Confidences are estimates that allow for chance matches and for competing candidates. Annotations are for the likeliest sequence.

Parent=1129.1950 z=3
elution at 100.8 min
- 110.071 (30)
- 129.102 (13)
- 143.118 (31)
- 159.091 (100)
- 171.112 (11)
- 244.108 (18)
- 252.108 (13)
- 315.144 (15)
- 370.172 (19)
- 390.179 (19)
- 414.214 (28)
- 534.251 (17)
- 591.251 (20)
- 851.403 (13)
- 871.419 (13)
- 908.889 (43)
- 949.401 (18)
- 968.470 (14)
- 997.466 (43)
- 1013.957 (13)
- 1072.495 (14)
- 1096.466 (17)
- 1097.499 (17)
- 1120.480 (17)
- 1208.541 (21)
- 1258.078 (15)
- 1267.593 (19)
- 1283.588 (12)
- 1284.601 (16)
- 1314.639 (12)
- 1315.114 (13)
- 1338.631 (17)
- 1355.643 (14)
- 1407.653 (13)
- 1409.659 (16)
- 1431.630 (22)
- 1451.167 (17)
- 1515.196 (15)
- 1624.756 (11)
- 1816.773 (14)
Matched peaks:
534.251	y5
949.401	y8 +WND
1096.466	y9 +F
1431.630	y12 +PTH
1816.773	y15 +PC[Carbamidomethyl]Q
908.889	y15(2+)
1013.957	y17(2+) +PI
1208.541	y20(2+) +C[Carbamidomethyl]TK
1258.078	y21(2+) +V
1407.653	y24(2+) +GEL
1451.167	y25(2+) +S
1515.196	y27(2+) +GA
1072.495	y28(3+) +W
171.112	b2 +AV
414.214	b4 +WG
129.102	y1-H2O
143.118	a2
244.108	int(WG)
315.144	int(WGA)
390.179	int(C[Carbamidomethyl]TK)
110.071	Imm-H
159.091	Imm-W
Potential peptides:
* AVWGASGELVC[Carbamidomethyl]TKPIPC[Carbamidomethyl]QPTHFWNDENGSK	90%
PTMs: carbamidomethylation on C11 and carbamidomethylation on C17
Calculated monoisotopic mass: 3384.5656 Da
Share of listed intensity explained: 63%
Backbone bonds with an ion: 13 of 29
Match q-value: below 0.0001
Protein: Acetoacetyl-CoA synthetase (Aacs, Q9D2R0)
Observed mass: 3384.563 Da
Order not fixed by the main ion series: A1-V2, G7-L9, C11-K13, P14-I15, P16-Q18, P19-H21, W23-D25, E26-K30

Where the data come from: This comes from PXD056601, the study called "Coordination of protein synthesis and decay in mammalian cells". Material from Mus musculus was analysed. The protease here was trypsin. These are HCD spectra acquired on Orbitrap Exploris 480.